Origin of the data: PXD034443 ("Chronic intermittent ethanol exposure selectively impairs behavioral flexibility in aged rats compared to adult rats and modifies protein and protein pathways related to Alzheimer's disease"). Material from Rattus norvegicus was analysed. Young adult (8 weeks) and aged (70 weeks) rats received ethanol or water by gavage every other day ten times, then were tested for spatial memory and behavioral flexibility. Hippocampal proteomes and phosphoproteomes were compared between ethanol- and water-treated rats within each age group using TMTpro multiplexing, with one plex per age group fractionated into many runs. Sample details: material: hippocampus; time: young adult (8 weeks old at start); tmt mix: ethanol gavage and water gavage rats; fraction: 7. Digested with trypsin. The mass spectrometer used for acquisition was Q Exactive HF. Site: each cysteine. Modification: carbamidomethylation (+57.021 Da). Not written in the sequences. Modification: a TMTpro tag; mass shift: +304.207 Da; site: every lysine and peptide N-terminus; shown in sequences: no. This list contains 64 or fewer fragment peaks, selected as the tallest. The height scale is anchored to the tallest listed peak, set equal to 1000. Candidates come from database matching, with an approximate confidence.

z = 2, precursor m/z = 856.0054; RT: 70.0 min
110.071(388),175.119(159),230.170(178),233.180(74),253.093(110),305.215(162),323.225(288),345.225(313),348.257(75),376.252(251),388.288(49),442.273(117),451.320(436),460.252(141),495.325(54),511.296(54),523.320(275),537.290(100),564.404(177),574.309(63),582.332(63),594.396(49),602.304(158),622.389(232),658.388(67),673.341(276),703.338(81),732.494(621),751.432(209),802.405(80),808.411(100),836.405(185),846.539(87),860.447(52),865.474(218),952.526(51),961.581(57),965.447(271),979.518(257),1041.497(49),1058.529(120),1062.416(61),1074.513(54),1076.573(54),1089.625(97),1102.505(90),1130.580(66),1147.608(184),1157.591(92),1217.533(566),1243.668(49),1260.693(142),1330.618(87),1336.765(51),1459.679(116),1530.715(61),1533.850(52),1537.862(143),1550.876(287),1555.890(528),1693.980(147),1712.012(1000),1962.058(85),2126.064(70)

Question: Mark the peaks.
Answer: [(451.320, "y1 +K"), (564.404, "y2 +I"), (732.494, "y4 +PA"), (846.539, "y5 +N"), (1089.625, "y7 +EN"), (376.252, "b1 +A"), (523.320, "b2 +F"), (622.389, "b3 +V"), (751.432, "b4 +E"), (865.474, "b5 +N"), (979.518, "b6 +N"), (1076.573, "b7 +P"), (1147.608, "b8 +A"), (1260.693, "b9 +I"), (1130.580, "b8-NH3"), (1243.668, "b9-NH3"), (348.257, "a1"), (495.325, "a2"), (594.396, "a3"), (305.215, "whole tag")]

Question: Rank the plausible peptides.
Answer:
1) AFVENNPAIK (prob. 99%)

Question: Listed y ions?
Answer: y1, y2, y4, y5 and y7.

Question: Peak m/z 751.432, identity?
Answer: m/z 751.432 is identified as b4, representing the first 4 residues (AFVE), charge 1+.

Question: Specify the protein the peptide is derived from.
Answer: Ankyrin repeat and IBR domain-containing protein 1 (Ankib1, D4A731), residues 412 to 421.